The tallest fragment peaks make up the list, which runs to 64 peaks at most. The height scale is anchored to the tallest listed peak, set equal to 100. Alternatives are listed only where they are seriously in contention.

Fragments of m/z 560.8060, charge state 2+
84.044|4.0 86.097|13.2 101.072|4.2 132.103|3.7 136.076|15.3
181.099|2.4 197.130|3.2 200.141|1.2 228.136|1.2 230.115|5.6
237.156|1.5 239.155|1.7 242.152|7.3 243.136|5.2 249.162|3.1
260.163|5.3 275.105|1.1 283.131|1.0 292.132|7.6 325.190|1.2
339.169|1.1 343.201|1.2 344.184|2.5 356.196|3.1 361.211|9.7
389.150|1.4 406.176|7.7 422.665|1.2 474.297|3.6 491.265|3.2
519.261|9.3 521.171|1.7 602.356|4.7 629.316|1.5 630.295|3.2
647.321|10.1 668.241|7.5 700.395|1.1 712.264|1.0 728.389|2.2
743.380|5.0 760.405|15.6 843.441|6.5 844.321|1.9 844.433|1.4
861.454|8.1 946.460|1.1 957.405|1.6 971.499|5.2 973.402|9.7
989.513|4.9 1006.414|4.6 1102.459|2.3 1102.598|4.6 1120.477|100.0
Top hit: YQNIQITQL
Conf.: 99%
Mods: none | Formula: C50H81N13O16 | Theoretical neutral mass: 1119.5924 Da | Precursor error: +4.5 ppm | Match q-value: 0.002 | Protein: MAX gene-associated protein (MGA, Q8IWI9) | Species: Homo sapiens | Order not shown by the fragments: Y1-Q2
Peak annotations:
84.044|4.0 [immonium Q-NH3] 86.097|13.2 [immonium L/I] 101.072|4.2 [immonium Q] 132.103|3.7 [y1] 136.076|15.3 [immonium Y]
181.099|2.4 [?] 197.130|3.2 [?] 200.141|1.2 [NI-CO internal] 228.136|1.2 [NI internal] 230.115|5.6 [TQ internal]
237.156|1.5 [?] 239.155|1.7 [?] 242.152|7.3 [y2-H2O] 243.136|5.2 [y2-NH3] 249.162|3.1 [?]
260.163|5.3 [y2] 275.105|1.1 [b2-NH3] 283.131|1.0 [?] 292.132|7.6 [b2] 325.190|1.2 [?]
339.169|1.1 [?] 343.201|1.2 [y3-H2O] 344.184|2.5 [y3-NH3] 356.196|3.1 [QNI internal] 361.211|9.7 [y3]
389.150|1.4 [b3-NH3] 406.176|7.7 [b3] 422.665|1.2 [?] 474.297|3.6 [y4] 491.265|3.2 [a4]
519.261|9.3 [b4] 521.171|1.7 [?] 602.356|4.7 [y5] 629.316|1.5 [b5-H2O] 630.295|3.2 [b5-NH3]
647.321|10.1 [b5] 668.241|7.5 [?] 700.395|1.1 [?] 712.264|1.0 [?] 728.389|2.2 [?]
743.380|5.0 [b6-NH3] 760.405|15.6 [b6] 843.441|6.5 [b7-H2O] 844.321|1.9 [?] 844.433|1.4 [b7-NH3]
861.454|8.1 [b7] 946.460|1.1 [?] 957.405|1.6 [?] 971.499|5.2 [b8-H2O] 973.402|9.7 [?]
989.513|4.9 [b8] 1006.414|4.6 [?] 1102.459|2.3 [?] 1102.598|4.6 [?] 1120.477|100.0 [?]

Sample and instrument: The specimen is from Homo sapiens. Prep note: protease digestion skipped. The mass spectrometer used for acquisition was Orbitrap Fusion.